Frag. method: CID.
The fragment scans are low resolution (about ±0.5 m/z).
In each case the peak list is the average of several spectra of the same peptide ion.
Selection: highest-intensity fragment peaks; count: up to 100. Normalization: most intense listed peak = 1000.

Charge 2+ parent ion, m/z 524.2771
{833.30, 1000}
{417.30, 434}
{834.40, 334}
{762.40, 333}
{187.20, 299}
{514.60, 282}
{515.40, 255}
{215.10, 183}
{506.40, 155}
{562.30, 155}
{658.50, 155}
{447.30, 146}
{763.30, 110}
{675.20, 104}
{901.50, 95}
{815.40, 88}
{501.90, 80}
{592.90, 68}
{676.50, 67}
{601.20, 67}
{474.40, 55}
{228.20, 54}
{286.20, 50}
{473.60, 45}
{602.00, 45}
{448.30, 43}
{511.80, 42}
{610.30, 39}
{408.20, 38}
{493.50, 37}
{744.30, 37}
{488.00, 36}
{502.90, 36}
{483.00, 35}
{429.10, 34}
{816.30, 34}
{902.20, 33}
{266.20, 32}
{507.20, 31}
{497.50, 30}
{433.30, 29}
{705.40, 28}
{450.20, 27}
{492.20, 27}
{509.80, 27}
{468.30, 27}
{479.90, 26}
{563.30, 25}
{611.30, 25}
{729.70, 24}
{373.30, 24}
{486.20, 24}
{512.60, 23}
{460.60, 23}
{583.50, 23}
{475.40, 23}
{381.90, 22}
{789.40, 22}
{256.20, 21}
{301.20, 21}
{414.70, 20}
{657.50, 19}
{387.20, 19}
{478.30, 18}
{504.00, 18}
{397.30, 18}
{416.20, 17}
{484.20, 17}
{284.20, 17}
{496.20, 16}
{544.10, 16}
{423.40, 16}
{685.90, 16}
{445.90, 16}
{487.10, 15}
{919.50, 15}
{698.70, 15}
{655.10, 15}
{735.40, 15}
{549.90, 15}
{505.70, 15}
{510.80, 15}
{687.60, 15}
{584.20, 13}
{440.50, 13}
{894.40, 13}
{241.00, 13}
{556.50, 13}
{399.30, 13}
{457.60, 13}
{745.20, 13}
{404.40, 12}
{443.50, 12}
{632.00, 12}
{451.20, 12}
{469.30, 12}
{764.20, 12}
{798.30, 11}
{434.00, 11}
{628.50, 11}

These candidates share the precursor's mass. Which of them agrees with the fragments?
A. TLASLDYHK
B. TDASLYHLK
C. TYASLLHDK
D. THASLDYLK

Answer A: TLASLDYHK. Number of matched b and y ions: 17 for A, 6 for B, 7 for C and 6 for D.

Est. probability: 99%
Labelled peaks: 187.20 [a2], 215.10 [b2], 266.20 [y2-H2O], 286.20 [b3], 373.30 [b4], 417.30 [y7++], 447.30 [y3], 448.30 [y3 M+1], 468.30 [b5-H2O], 469.30 [b5-H2O M+1], 562.30 [y4], 563.30 [y4 M+1], 675.20 [y5], 744.30 [y6-H2O], 745.20 [y6-H2O M+1], 762.40 [y6], 763.30 [y6 M+1], 815.40 [y7-H2O], 816.30 [y7-H2O M+1], 833.30 [y7], 834.40 [y7 M+1], 901.50 [b8]